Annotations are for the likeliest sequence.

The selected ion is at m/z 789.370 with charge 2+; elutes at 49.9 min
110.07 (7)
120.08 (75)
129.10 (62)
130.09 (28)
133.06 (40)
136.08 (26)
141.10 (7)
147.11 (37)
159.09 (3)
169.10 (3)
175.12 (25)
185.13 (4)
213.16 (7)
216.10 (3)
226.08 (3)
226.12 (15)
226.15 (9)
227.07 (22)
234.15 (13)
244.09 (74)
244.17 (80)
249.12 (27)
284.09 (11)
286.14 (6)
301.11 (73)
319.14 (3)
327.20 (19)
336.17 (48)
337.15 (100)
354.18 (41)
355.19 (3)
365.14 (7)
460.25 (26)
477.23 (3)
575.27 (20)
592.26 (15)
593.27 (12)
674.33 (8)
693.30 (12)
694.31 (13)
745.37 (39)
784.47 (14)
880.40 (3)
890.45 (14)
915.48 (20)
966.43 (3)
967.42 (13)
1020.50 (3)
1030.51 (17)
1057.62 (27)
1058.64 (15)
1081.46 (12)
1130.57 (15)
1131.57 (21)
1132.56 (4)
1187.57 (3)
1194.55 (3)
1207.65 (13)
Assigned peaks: immonium F = 120.08 | y1-H2O = 129.10 | y1-NH3 = 130.09 | y1 = 147.11 | int IA = 185.13 | a2 = 216.10 | b2-H2O = 226.08 | y2-H2O = 226.15 | b2-NH3 = 227.07 | b2 = 244.09 | y2 = 244.17 | int FT = 249.12 | b3-NH3 = 284.09 | int AVD = 286.14 | b3 = 301.11 | y3-H2O = 355.19 | y5 = 575.27 | y6 = 674.33 | y7 = 745.37 | y9 = 915.48 | y11 = 1130.57
Best hit: DQGFTNGIAVDSEPK 0.90
Theoretical neutral mass: 1576.7369 Da
Share of listed intensity explained: 50%
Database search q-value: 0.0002
Measured neutral mass: 1576.725 Da

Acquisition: The specimen is from Arabidopsis thaliana. Conditions of this sample: strain: Col-0; material: roots; treatment: naphthyl acetic acid; dose: 5 µM; time: 3 days after treatment (17 days growth); medium: 0.3x Murashige and Skoog, 1% sucrose, liquid; extract: anti-GFP co-immunoprecipitation of crosslinked microsomes. The protease used was trypsin. The instrument in this experiment was Q Exactive.